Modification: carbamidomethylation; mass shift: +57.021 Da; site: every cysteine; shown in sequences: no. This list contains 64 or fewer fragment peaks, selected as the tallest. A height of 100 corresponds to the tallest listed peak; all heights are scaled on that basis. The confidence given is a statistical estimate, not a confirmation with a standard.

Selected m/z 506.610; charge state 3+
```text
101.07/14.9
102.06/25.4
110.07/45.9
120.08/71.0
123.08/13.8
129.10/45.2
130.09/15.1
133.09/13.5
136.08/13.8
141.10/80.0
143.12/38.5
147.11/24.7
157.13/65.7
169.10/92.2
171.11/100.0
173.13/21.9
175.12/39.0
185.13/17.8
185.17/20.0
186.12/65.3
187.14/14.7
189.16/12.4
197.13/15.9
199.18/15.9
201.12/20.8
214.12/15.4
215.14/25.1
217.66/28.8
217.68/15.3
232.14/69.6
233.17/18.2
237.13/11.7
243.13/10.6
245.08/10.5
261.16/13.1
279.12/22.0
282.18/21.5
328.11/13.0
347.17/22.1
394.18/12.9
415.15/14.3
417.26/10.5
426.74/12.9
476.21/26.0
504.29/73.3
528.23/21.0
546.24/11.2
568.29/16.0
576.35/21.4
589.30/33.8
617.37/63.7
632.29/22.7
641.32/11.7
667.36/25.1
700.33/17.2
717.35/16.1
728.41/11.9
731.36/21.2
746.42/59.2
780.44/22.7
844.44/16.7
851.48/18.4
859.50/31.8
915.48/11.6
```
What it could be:
#1 LSDETLLEISK[GG]R: 0.99
Modifications: a diglycine remnant of ubiquitin on K11; Formula: C64H112N18O24; Intensity explained: 22%; Protein match: Hexokinase-2 (HK2, P52789); Order not fixed by the main ion series: L1-S2, D3-T5
Annotation:
175.12,y1 +R
417.26,y2 +K[GG]
504.29,y3 +S
617.37,y4 +I
746.42,y5 +E
859.50,y6 +L
201.12,b2 +LS
546.24,b5 +DET
728.41,y5-H2O
528.23,b5-H2O
641.32,b6-H2O
173.13,a2
102.06,E immonium

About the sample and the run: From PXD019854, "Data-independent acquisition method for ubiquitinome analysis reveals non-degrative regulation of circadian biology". Sample from Homo sapiens. The study develops a data-independent acquisition workflow for antibody-enriched diGly (ubiquitin remnant) peptides and applies it to TNF signaling and the circadian ubiquitinome in human cell lines. Experimental condition: strain: U2OS; material: cells; treatment: MG132 (proteasome inhibitor); dose: 10 µM; time: 4 h; medium: DMEM with 10% fetal bovine serum; extract: diGly (K-ε-GG) antibody enrichment; fraction: pool P1. Protein digestion was performed with trypsin. Peptides were fragmented with HCD and the spectra were recorded on Q Exactive.